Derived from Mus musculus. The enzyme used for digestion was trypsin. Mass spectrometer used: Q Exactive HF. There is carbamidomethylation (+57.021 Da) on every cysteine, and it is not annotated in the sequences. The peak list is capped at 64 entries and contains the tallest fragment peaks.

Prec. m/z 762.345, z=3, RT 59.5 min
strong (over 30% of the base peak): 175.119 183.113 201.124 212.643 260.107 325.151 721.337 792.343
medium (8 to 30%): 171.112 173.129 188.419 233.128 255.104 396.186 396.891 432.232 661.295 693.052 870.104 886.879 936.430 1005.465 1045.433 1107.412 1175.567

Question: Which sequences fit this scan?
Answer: EVNAVDSEHEK(ac)NVMNDAWR, probability 0.99

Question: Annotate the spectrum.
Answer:
internal AV: 171.112
y1: 175.119
a2: 201.124
b3-H2O: 325.151
b4-H2O: 396.186
y3: 432.232
y5: 661.295
y11²⁺: 721.337
y6: 792.343
y14²⁺: 886.879
y15²⁺: 936.430
y8: 1005.465
y9: 1175.567

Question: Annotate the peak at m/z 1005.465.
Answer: That peak, m/z 1005.465, is y8: the last 8 residues (NVMNDAWR), charge 1+.

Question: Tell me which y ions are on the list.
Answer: y1, y3, y5, y6, y8, y9, y11, y14 and y15.